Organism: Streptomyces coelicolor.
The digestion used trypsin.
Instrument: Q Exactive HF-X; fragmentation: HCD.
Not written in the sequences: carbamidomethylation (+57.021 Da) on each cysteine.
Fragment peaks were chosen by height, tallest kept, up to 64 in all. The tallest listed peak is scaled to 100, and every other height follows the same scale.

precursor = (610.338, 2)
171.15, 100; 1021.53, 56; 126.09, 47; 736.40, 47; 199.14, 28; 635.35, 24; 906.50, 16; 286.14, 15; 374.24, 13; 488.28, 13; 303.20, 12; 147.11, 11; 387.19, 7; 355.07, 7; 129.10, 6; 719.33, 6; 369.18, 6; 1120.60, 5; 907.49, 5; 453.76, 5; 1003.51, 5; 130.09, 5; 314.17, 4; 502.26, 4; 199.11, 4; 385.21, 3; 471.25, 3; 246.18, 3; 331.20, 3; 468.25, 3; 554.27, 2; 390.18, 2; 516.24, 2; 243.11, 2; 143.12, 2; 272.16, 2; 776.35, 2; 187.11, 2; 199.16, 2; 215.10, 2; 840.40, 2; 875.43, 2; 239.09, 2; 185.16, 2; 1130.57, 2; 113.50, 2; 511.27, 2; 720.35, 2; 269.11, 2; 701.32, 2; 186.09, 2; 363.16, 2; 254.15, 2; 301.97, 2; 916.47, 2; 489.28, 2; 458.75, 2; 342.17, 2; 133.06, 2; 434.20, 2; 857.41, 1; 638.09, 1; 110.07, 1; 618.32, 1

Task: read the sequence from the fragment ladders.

Since the precursor at m/z 610.338 has charge 2+, its neutral mass is 1218.661 Da.

The y series is read from the C-terminus and starts from water plus a proton (19.018):
y1 147.11: +128.09 = K
y2 246.18: +99.07 = V
y3 303.20: +57.02 = G
y4 374.24: +71.04 = A
y5 488.28: +114.04 = N
y6 635.35: +147.07 = F
y7 736.40: +101.05 = T
y? 906.50: +170.10 = a gap (could be A + V, or G + L/I, in either order)
y? 1021.53: +115.03 = D
y? 1120.60: +99.07 = V
Remainder from the last y ion to MH+: 99.07 = V

b ladder, read from the N-terminal end, beginning with a proton (1.007):
b2 199.14: +198.13 = a mass that would fit V + V
b3 314.17: +115.03 = D

These singly charged ions give only part of the sequence: VVD(170.10 Da)TFNAGVK.

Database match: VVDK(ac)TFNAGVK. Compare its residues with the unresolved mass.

170.10: K(ac), 170.106 by calculation
Whole peptide: calculated 1218.661 Da, measured 1218.661.

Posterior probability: 0.99
Peak identities:
ion	m/z
K(ac)-NH3 immonium	126.09
y1-H2O	129.10
y1-NH3	130.09
K(ac) immonium	143.12
y1	147.11
a2	171.15
internal NA	186.09
internal VD-CO	187.11
b2	199.14
internal VD	215.10
internal NAG	243.11
y2	246.18
internal K(ac)T-H2O	254.15
internal K(ac)T	272.16
internal DK(ac)	286.14
y3	303.20
b3	314.17
internal NAGV	342.17
internal TFN	363.16
internal DK(ac)T-H2O	369.18
y4	374.24
internal VDK(ac)	385.21
internal DK(ac)T	387.19
internal FNAG	390.18
y8^2	453.76
y5-NH3	471.25
y5	488.28
y9-H2O^2	502.26
y9^2	511.27
y6-NH3	618.32
y6	635.35
y7	736.40
y8	906.50
y9-H2O	1003.51
y9	1021.53
y10	1120.60